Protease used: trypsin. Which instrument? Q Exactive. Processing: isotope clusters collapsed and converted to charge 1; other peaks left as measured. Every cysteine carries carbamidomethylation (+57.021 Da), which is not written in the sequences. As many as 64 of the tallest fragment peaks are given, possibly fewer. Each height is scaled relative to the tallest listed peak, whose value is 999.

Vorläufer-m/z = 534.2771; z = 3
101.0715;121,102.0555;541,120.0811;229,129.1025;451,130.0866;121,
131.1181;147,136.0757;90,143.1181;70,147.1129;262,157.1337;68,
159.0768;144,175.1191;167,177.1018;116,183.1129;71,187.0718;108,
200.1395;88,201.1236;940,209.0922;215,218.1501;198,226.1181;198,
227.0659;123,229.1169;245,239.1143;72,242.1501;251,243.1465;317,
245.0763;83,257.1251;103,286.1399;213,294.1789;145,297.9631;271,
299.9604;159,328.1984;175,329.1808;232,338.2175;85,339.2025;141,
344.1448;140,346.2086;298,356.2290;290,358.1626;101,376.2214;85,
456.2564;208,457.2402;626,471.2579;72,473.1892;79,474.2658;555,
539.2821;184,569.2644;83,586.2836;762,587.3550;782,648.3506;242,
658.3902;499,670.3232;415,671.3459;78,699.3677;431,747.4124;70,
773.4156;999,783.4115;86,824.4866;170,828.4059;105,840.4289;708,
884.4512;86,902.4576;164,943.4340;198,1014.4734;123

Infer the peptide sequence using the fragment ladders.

Precursor at m/z 534.2771 and 3+, hence neutral mass 1599.809 Da.

y series read C-terminus first; origin at water plus a proton (19.018):
y1 147.1129: +128.0951 = K
y2 218.1501: +71.0372 = A
y3 346.2086: +128.0585 = Q
y4 474.2658: +128.0572 = Q
y5 587.3550: +113.0892 = L/I
y6 658.3902: +71.0352 = A
y7 773.4156: +115.0254 = D
y8 902.4576: +129.0420 = E
Delta mass, final y ion to intact peptide (MH+): 698.36 = a gap, not read here

b series, read from the N-terminus, beginning at a proton (1.007):
b2 243.1465: +242.1392 = tentatively E + L/I, or K + N, order unknown
b3 356.2290: +113.0825 = L/I
b4 471.2579: +115.0289 = a mass that would fit D
b5 586.2836: +115.0257 = D
b6 699.3677: +113.0841 = L/I
b7 828.4059: +129.0382 = E
b8 943.4340: +115.0281 = D
b9 1014.4734: +71.0394 = A

Partial sequence: (242.1392 Da)L(115.0289 Da)DLEDALQQAK. Mass does not tell L from I, so L stands for either.

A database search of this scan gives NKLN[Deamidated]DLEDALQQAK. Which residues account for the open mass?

242.1392 = NK (calculated 242.138)
115.0289 = N[Deamidated] (calculated 115.027)
Its calculated mass is 1599.810 Da, and the precursor gives 1599.809.

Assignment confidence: almost certain
Matched peaks: y7+ (773.4156), y2-NH3+ (201.1236), y5+ (587.3550), b5+ (586.2836), y4-NH3+ (457.2402), y4+ (474.2658), immonium E (102.0555), y6+ (658.3902), y1-H2O+ (129.1025), b6+ (699.3677), b2+ (243.1465), y3+ (346.2086), b3+ (356.2290), y1+ (147.1129), internal LQ (242.1501), internal LN[Deamidated] (229.1169), y3-NH3+ (329.1808), y4-H2O+ (456.2564), b2-NH3+ (226.1181), y2+ (218.1501), b8+ (943.4340), y3-H2O+ (328.1984), y8+ (902.4576), y5++ (294.1789), internal DA-CO (159.0768), b3-NH3+ (339.2025), internal LN[Deamidated]D (344.1448), b9+ (1014.4734), internal ED-H2O (227.0659), immonium Q (101.0715), y1-NH3+ (130.0866), internal DA (187.0718), b7+ (828.4059), internal QQ (257.1251), internal DLE (358.1626), y2-H2O+ (200.1395), y8-H2O+ (884.4512), b3-H2O+ (338.2175), internal ED (245.0763), internal N[Deamidated]DLE (473.1892), b4+ (471.2579)